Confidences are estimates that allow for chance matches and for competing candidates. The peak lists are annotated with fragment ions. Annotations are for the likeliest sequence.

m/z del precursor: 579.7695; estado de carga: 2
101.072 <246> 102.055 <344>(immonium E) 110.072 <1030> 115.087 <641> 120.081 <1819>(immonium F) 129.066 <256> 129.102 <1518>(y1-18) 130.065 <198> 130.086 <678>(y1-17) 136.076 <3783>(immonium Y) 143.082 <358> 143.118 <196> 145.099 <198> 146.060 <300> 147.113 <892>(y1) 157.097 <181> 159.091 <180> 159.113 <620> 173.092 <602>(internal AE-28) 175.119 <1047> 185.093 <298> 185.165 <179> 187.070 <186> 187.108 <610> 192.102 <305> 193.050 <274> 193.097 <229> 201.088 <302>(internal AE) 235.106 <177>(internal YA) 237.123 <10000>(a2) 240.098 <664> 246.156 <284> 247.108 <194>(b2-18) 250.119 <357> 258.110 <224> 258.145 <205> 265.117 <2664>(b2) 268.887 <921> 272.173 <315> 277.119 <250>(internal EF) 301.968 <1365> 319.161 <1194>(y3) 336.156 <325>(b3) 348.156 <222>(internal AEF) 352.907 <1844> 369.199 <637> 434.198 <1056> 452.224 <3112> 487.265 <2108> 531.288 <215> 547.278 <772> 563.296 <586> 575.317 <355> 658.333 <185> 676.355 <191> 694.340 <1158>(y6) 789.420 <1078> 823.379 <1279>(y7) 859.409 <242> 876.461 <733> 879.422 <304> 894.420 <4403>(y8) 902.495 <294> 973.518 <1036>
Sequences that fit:
1. TYAEFIDGDK - high, 99%
Elemental formula: C52H75N11O19
Share of listed intensity explained: 54%
Cleavages seen: 5 of 9
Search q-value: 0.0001
Precursor neutral mass: 1157.524 Da
Order taken from the database: T1-Y2, F5-D7, G8-D9

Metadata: The analysed material came from Arabidopsis thaliana. Experimental condition: strain: Columbia-0; genotype: wild type. Protease for the digest: trypsin. These are HCD spectra acquired on Q Exactive HF.